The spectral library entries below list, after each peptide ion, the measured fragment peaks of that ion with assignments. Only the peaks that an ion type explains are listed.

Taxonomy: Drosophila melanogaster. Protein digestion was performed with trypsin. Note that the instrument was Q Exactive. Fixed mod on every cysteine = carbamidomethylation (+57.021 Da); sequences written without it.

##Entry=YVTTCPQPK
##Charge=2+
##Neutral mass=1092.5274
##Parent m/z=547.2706
|m/e|relative abundance|Annotation|
|-----|-----|-----|
|101.071|24|imm(Q)|
|129.103|84|y1-H2O|
|130.086|29|y1-NH3|
|133.043|160|imm(C(cam))|
|136.076|1000|imm(Y)|
|147.113|30|y1|
|173.129|15|VT-CO internal|
|175.107|19|TT-CO internal|
|201.123|21|VT internal|
|203.103|18|TT internal|
|226.119|78|PQ internal|
|226.155|50|y2-H2O|
|235.144|983|y4^2|
|244.166|317|y2|
|263.140|200|b2|
|363.132|17|TTC internal|
|457.232|14|y8-NH3^2|
|469.277|275|y4|
|629.306|127|y5|
|730.358|138|y6|
|831.402|769|y7|
|930.467|35|y8|
$$$$
Assignment confidence: 0.99